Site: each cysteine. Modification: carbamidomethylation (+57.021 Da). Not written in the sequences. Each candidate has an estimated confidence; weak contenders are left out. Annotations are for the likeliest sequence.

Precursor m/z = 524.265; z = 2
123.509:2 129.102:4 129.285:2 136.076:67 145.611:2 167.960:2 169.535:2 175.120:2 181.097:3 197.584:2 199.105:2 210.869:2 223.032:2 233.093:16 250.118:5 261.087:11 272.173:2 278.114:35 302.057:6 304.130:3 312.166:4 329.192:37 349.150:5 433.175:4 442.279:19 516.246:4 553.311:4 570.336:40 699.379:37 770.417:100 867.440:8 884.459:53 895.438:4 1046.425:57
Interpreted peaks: 175.120 y1+ +R, 272.173 y2+ +P, 329.192 y3+ +G, 442.279 y4+ +I, 570.336 y5+ +Q, 699.379 y6+ +E, 770.417 y7+ +A, 884.459 y8+ +N, 278.114 b2+ +YN, 349.150 b3+ +A, 312.166 y3-NH3+, 553.311 y5-NH3+, 867.440 y8-NH3+, 261.087 b2-NH3+, 250.118 a2+, 136.076 imm Y
Best candidate: YNAEQIGPR - confident
PTMs: none
Molecular formula: C45H70N14O15
Calculated monoisotopic mass: 1046.5145 Da
Intensity explained: 78%
Bonds covered: 8 of 8
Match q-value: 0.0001
Measured neutral mass: 1046.515 Da

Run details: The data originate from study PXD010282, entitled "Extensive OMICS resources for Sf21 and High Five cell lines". Species in the dataset: Spodoptera frugiperda and Trichoplusia ni. Sample conditions: strain: High Five; material: cells; extract: tryptic peptides, high pH reversed-phase prefractionated; method: MaxQuant Andromeda peak list, HCD FTMS. Proteins were subjected to digestion with trypsin. The software merged each recognised isotope cluster into one peak at charge 1.